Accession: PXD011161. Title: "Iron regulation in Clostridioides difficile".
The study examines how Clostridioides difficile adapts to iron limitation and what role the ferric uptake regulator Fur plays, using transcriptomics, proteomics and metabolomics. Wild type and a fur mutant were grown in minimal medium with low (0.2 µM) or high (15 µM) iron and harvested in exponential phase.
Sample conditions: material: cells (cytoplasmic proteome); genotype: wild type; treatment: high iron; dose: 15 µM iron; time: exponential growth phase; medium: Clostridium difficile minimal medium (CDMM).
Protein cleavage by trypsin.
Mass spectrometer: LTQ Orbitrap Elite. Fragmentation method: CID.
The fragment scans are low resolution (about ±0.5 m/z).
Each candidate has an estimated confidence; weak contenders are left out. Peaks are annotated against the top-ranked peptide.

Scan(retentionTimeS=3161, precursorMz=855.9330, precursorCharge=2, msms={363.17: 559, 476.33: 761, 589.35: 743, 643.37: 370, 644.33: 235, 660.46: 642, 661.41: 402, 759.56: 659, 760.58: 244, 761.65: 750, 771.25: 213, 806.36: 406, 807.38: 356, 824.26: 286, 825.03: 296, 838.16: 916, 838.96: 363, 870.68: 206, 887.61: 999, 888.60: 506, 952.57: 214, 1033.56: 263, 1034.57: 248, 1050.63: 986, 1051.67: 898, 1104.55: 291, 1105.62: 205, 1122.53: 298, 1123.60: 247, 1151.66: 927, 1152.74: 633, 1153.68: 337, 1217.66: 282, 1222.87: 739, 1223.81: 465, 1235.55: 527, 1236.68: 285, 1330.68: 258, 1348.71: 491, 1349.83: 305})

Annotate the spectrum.
y3 +SEK = 363.17 | y4 +L = 476.33 | y5 +I = 589.35 | y6 +A = 660.46 | y7 +V = 759.56 | y8 +Q = 887.61 | y9 +Y = 1050.63 | y10 +T = 1151.66 | y11 +A = 1222.87 | b8 = 824.26 | b9 +Q = 952.57 | b11 +VA = 1122.53 | b12 +I = 1235.55 | b13 +L = 1348.71 | b7-H2O = 643.37 | b8-H2O = 806.36 | b11-H2O = 1104.55 | b12-H2O = 1217.66 | b13-H2O = 1330.68 | b10-H2O or y9-NH3 = 1033.56 | y7 M+1 = 760.58 | y8 M+1 = 888.60 | b11-H2O M+1 = 1105.62 | b11 M+1 = 1123.60 | y10 M+1 = 1152.74 | y11 M+1 = 1223.81 | b12 M+1 = 1236.68 | b13 M+1 = 1349.83

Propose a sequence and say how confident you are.
GNTSEATYQVAILSEK
Posterior probability: 0.99

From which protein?
Multiprotein complex assembly protein (SAMEA1402399_03143, A0AB74QFI4), residues 379 to 394; number of other genes with the same peptide: 6.

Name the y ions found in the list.
y3, y4, y5, y6, y7, y8, y9, y10 and y11.

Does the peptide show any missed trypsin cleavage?
No missed sites.